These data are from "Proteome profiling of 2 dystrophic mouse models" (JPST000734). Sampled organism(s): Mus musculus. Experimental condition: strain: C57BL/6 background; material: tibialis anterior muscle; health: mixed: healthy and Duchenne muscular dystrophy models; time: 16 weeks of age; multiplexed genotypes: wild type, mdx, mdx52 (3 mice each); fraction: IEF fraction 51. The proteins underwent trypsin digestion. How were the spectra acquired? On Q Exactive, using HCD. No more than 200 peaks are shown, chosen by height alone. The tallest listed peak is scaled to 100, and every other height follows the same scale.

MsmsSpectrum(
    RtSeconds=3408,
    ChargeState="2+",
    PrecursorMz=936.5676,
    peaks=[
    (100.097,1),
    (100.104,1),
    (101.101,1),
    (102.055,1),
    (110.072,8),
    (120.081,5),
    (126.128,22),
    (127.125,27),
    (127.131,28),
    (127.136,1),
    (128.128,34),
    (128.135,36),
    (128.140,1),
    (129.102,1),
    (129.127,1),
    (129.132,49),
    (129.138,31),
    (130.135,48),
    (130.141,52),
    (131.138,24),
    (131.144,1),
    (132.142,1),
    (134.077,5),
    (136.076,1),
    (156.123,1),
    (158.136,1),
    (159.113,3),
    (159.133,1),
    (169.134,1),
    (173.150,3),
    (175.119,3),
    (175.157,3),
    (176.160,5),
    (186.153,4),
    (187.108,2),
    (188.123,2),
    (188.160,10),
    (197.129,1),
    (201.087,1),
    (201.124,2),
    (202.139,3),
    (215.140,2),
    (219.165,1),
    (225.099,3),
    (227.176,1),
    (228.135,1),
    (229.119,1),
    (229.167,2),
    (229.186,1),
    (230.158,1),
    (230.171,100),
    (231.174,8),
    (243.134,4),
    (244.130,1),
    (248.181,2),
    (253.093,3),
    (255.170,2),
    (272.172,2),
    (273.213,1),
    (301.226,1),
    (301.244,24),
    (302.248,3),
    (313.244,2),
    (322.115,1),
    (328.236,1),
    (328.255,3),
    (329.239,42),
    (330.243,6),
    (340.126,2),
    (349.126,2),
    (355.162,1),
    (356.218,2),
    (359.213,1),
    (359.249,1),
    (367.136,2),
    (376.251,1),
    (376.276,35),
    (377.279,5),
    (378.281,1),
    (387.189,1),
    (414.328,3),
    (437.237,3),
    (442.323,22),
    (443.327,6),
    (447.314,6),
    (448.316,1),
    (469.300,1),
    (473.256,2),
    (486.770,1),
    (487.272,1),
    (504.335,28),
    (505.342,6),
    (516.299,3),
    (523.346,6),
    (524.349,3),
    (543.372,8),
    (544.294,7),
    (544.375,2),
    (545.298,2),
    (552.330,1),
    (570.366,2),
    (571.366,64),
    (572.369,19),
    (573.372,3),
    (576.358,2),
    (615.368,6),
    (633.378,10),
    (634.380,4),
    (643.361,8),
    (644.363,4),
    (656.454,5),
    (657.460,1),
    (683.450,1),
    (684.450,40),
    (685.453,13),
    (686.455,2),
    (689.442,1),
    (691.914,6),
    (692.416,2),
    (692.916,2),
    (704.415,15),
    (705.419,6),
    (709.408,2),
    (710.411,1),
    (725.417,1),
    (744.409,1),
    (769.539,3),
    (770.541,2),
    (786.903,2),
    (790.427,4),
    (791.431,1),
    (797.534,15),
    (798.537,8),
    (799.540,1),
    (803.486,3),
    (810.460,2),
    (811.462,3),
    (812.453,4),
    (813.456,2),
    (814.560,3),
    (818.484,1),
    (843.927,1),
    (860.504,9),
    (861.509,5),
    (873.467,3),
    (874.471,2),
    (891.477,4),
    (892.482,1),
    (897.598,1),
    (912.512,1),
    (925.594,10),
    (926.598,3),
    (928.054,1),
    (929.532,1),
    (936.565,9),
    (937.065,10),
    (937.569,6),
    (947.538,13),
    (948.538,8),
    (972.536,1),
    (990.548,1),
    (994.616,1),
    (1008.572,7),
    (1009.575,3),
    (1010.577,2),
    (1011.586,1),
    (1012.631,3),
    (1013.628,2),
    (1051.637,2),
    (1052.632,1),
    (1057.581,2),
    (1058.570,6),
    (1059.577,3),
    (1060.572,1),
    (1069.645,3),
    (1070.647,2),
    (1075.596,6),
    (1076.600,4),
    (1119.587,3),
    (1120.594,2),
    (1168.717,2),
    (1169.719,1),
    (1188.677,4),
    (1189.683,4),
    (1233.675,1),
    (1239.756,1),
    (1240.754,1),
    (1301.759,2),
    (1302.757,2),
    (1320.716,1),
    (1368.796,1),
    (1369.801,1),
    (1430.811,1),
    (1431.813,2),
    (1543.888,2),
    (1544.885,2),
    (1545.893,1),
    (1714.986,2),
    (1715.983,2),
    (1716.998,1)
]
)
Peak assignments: 376.276 -> y1 +K(+229.16) | 447.314 -> y2 +A | 504.335 -> y3 +G | 633.378 -> y4 +E | 704.415 -> y5 +A | 803.486 -> y6 +V | 860.504 -> y7 +G | 947.538 -> y8 +S | 1075.596 -> y9 +Q | 1188.677 -> y10 +I | 1301.759 -> y11 +L | 1430.811 -> y12 +E | 1543.888 -> y13 +L | 329.239 -> b1 +(+229.16)-V | 442.323 -> b2 +L | 571.366 -> b3 +E | 684.450 -> b4 +L | 797.534 -> b5 +I | 925.594 -> b6 +Q | 1012.631 -> b7 +S | 1069.645 -> b8 +G | 1168.717 -> b9 +V | 1239.756 -> b10 +A | 1368.796 -> b11 +E | 359.249 -> y1-NH3 | 615.368 -> y4-H2O | 929.532 -> y8-H2O | 1057.581 -> y9-H2O | 1058.570 -> y9-NH3 | 994.616 -> b7-H2O | 1051.637 -> b8-H2O | 301.244 -> a1 | 414.328 -> a2 | 543.372 -> a3 | 656.454 -> a4 | 769.539 -> a5 | 897.598 -> a6 | 928.054 -> precursor-NH3^2 | 936.565 -> precursor^2 | 201.087 -> internal AE | 215.140 -> internal LE-CO | 227.176 -> internal LI | 228.135 -> internal GVA | 243.134 -> internal LE | 244.130 -> internal SGV | 356.218 -> internal LEL | 469.300 -> internal LELI | 102.055 -> immonium E | 230.171 -> cleaved tag | 126.128 -> reporter ion | 127.125 -> reporter ion | 127.131 -> reporter ion | 127.136 -> reporter ion | 128.128 -> reporter ion | 128.135 -> reporter ion | 128.140 -> reporter ion | 129.127 -> reporter ion | 129.132 -> reporter ion | 129.138 -> reporter ion | 130.135 -> reporter ion | 130.141 -> reporter ion | 131.138 -> reporter ion | 131.144 -> reporter ion | 132.142 -> reporter ion M+1 | 231.174 -> cleaved tag M+1 | 302.248 -> a1 M+1 | 330.243 -> b1 M+1 | 377.279 -> y1 M+1 | 378.281 -> y1 M+2 | 443.327 -> b2 M+1 | 448.316 -> y2 M+1 | 505.342 -> y3 M+1 | 544.375 -> a3 M+1 | 572.369 -> b3 M+1 | 573.372 -> b3 M+2 | 634.380 -> y4 M+1 | 657.460 -> a4 M+1 | 685.453 -> b4 M+1 | 686.455 -> b4 M+2 | 705.419 -> y5 M+1 | 770.541 -> a5 M+1 | 798.537 -> b5 M+1 | 799.540 -> b5 M+2 | 861.509 -> y7 M+1 | 926.598 -> b6 M+1 | 937.065 -> precursor^2 M+1 | 937.569 -> precursor^2 M+2 | 948.538 -> y8 M+1 | 1013.628 -> b7 M+1 | 1052.632 -> b8-H2O M+1 | 1059.577 -> y9-NH3 M+1 | 1060.572 -> y9-NH3 M+2 | 1070.647 -> b8 M+1 | 1076.600 -> y9 M+1 | 1169.719 -> b9 M+1 | 1189.683 -> y10 M+1 | 1240.754 -> b10 M+1 | 1302.757 -> y11 M+1 | 1544.885 -> y13 M+1 | 1545.893 -> y13 M+2
Call: (+229.16)-VLELIQSGVAEGAK(+229.16)
How sure: almost certain
Could also be: none in contention
Mods: a TMT 6/10/11-plex tag on the N-terminus and a TMT 6/10/11-plex tag on K14
Calculated mass: 1871.1134 Da
Precursor mass error: +3.9 ppm
Intensity explained: 82%
Bond coverage: 13 of 13
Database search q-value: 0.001
Protein match: Retinal dehydrogenase 2 (Aldh1a2, Q62148)
Protein positions: 371-384
Organism: Mus musculus
Observed mass: 1871.121 Da
Order not fixed by the main ion series: none